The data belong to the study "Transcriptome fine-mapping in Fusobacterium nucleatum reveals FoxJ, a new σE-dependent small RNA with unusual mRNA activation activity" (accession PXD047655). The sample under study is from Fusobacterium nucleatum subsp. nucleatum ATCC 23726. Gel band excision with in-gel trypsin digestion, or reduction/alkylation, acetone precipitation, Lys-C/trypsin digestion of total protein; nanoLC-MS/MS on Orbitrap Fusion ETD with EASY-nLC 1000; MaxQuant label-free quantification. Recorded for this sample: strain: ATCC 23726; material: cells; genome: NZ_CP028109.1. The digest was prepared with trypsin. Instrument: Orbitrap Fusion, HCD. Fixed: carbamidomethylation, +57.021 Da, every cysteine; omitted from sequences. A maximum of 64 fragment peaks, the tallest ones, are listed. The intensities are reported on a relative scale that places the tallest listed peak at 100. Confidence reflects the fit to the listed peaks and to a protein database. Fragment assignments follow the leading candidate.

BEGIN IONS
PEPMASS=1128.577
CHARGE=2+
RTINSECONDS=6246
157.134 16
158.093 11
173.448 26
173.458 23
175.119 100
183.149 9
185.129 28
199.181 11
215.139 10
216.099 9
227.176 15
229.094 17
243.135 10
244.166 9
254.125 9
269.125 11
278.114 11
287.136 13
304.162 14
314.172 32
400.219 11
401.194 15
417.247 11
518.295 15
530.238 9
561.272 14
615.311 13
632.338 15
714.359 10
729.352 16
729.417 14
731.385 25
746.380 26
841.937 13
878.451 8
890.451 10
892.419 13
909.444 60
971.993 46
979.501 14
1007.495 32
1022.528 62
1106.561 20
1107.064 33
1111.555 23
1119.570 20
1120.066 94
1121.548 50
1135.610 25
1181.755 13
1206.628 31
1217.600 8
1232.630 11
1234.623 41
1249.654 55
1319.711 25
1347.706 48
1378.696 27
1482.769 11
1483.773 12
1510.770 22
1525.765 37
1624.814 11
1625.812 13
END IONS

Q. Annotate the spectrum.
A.
mz,ion
175.119,y1
304.162,y2
417.247,y3
518.295,y4
632.338,y5
746.380,y6
909.444,y7
1022.528,y8
1135.610,y9
1249.654,y10
1378.696,y11
1525.765,y12
971.993,y15++
185.129,b2
314.172,b3
731.385,b6
878.451,b7
1007.495,b8
1121.548,b9
561.272,b9++
1234.623,b10
1347.706,b11
1510.770,b12
1624.814,b13
158.093,y1-NH3
287.136,y2-NH3
400.219,y3-NH3
615.311,y5-NH3
729.352,y6-NH3
892.419,y7-NH3
1232.630,y10-NH3
714.359,b6-NH3
1217.600,b10-NH3
157.134,a2
979.501,a8
1206.628,a10
1319.711,a11
1482.769,a12
1119.570,prec-H2O++
1120.066,prec-NH3++
199.181,int(II-CO)
215.139,int(TL)
216.099,int(NT)
227.176,int(II)
229.094,int(NN)
243.135,int(LE)
278.114,int(YN)
1483.773,a12 13C
1625.812,b13 13C

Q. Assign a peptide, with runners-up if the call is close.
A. {"LAEFNRFENIIYNNTLER": "99%"}

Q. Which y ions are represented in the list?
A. y1, y2, y3, y4, y5, y6, y7, y8, y9, y10, y11, y12 and y15.